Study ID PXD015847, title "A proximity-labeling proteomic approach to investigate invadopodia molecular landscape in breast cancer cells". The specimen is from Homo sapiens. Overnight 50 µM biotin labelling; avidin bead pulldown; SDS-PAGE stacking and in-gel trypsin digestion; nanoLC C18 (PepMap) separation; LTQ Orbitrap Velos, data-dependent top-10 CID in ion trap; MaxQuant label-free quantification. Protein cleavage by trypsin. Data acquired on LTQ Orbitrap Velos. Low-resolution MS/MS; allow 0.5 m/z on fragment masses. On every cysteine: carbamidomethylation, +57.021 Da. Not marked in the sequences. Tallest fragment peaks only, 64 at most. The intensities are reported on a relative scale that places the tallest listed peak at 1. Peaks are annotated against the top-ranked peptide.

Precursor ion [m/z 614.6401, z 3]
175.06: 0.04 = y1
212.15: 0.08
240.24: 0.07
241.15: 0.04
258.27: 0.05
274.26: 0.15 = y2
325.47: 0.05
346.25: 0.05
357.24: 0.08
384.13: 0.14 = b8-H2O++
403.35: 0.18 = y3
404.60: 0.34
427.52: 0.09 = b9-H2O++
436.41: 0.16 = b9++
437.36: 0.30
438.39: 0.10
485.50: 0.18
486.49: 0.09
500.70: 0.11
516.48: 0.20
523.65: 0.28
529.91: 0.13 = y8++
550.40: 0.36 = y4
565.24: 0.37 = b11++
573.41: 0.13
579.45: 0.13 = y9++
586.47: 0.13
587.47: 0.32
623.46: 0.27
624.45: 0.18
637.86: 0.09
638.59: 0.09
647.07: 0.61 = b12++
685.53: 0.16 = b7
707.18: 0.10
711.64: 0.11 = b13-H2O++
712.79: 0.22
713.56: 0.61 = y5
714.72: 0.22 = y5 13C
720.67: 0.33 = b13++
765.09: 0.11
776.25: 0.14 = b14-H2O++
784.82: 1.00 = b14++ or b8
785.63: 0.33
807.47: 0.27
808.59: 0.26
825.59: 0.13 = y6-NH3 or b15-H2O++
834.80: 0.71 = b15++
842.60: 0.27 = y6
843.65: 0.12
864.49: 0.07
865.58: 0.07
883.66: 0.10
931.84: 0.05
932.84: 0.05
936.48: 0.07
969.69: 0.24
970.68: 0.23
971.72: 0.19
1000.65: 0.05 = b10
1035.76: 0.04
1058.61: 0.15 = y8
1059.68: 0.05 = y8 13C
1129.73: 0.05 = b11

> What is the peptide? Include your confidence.
RPSVASSVSEEYFEVR
Confidence in the match: secure

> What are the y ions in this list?
y1, y2, y3, y4, y5, y6, y8 and y9.

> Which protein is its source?
Protein FAM83G (FAM83G, A6ND36), residues 608 to 623.

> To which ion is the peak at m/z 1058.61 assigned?
m/z 1058.61: y8, the last 8 residues (SEEYFEVR), charge 1+.

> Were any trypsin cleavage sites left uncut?
No missed cleavages.